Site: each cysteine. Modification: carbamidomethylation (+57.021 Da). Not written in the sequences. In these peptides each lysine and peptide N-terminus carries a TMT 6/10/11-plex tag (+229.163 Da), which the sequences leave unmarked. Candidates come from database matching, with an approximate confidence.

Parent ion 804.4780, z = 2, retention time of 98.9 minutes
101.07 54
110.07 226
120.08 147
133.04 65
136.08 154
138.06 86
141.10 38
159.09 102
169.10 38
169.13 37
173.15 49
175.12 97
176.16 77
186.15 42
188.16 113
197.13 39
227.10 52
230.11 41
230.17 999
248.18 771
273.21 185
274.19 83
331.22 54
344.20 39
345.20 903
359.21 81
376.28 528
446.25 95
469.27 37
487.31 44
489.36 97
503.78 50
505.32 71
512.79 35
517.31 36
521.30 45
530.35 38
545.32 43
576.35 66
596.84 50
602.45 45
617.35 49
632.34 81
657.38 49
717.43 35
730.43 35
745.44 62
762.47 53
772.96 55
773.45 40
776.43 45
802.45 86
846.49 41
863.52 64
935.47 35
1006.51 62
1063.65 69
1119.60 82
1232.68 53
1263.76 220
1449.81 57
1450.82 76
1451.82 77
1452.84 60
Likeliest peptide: N[+0.9840]TVSLTCLIK (0.99)
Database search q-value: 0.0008; Order not fixed by the main ion series: none
Marked peaks: 376.28 (y1) | 489.36 (y2) | 602.45 (y3) | 762.47 (y4) | 863.52 (y5) | 1063.65 (y7) | 1263.76 (y9) | 345.20 (b1) | 446.25 (b2) | 545.32 (b3) | 632.34 (b4) | 745.44 (b5) | 846.49 (b6) | 1006.51 (b7) | 1119.60 (b8) | 1232.68 (b9) | 517.31 (a3) | 717.43 (a5) | 133.04 (imm(C(cam))) | 230.17 (tag ion)

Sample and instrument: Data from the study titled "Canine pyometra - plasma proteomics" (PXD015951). Species sampled: Canis lupus familiaris. Plasma proteome profiles of dogs with pyometra, a uterine inflammatory disease from secondary bacterial infection, were compared with clinically healthy dogs. Six healthy and six affected bitches were analysed with TMT sixplex labelling, with a pooled internal standard in each set. Sample details: material: blood plasma. The protease here was trypsin. Note that the instrument was Q Exactive Plus.